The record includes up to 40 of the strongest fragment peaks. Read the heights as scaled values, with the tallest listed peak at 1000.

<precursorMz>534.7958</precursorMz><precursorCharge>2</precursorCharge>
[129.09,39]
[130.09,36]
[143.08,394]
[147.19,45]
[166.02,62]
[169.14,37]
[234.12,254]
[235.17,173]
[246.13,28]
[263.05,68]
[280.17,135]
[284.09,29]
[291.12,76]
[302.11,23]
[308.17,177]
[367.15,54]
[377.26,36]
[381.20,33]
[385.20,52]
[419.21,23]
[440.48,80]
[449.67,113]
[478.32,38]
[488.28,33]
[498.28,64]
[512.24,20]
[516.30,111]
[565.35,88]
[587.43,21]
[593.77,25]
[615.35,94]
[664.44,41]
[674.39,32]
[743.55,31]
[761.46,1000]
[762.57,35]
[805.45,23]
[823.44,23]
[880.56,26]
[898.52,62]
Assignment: (+57.02)-IHPVSTMVK
Confidence in the match: very likely
Mods: carbamidomethylation on the N-terminus | Intensity explained: 61%
Fragment matches: y7+ (761.46), a1+ (143.08), b2+ (308.17), a2+ (280.17), y8++ (449.67), y5+ (565.35), y8+ (898.52), y1+ (147.19), y1-H2O+ (129.09), y4+ (478.32), y7+ isotope (762.57), b6-H2O+ (674.39), y7-H2O+ (743.55), y2+ (246.13), y8-H2O+ (880.56), b7+ (823.44), b7-H2O+ (805.45)

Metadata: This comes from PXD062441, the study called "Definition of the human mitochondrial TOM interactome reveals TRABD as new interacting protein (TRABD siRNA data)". Source organism: Homo sapiens. Conditions of this sample: strain: HEK293 Flp-In T-REx; material: whole cell lysate; medium: SILAC DMEM high glucose with 10% dialyzed FBS; time: 72 h after siRNA transfection; silac mix: TRABD siRNA versus non-targeting siRNA. Digestion was done with trypsin. Instrument: Orbitrap Ascend, HCD. Fragment masses are of low resolution, good to about 0.5 m/z.